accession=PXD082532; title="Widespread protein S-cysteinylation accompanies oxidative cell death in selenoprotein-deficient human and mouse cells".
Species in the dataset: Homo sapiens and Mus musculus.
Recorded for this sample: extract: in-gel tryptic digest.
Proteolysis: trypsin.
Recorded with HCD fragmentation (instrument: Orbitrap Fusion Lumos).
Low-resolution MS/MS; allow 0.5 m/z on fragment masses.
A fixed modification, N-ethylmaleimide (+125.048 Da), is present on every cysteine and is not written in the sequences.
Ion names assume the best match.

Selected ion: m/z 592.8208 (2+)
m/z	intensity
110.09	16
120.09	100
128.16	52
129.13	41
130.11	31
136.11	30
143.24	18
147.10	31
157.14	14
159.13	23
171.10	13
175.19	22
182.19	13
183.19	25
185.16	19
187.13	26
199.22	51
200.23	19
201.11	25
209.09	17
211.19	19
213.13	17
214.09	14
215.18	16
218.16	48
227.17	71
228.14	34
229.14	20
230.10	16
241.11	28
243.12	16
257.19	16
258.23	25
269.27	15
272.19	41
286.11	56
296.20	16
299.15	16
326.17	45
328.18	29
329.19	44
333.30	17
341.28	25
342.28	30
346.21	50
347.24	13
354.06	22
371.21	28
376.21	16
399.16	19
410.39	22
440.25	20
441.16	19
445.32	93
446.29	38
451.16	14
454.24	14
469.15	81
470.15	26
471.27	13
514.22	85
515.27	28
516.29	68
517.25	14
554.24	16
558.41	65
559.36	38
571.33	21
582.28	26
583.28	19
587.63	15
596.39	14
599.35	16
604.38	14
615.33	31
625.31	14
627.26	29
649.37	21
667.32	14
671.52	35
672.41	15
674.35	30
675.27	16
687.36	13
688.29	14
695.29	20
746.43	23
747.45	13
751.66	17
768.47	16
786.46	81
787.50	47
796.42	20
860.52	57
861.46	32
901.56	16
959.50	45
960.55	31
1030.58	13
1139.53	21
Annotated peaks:
- y1, 147.10
- a1 or y2-NH3, 201.11
- y2, 218.16
- b2, 286.11
- y3-H2O, 328.18
- y3, 346.21
- a3, 371.21
- b3, 399.16
- y4, 445.32
- y4 M+1, 446.29
- b4, 514.22
- b4 M+1, 515.27
- y5, 558.41
- b5, 627.26
- y6, 671.52
- y6 M+1, 672.41
- y7-H2O, 768.47
- y7, 786.46
- y7 M+1, 787.50
Best candidate: CGLDLIVQAK (almost certain)
Modifications: only the fixed ones | Explained intensity: 28% | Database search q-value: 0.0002 | Neutral mass: 1183.627 Da | Residues whose order the peaks leave open: C1-G2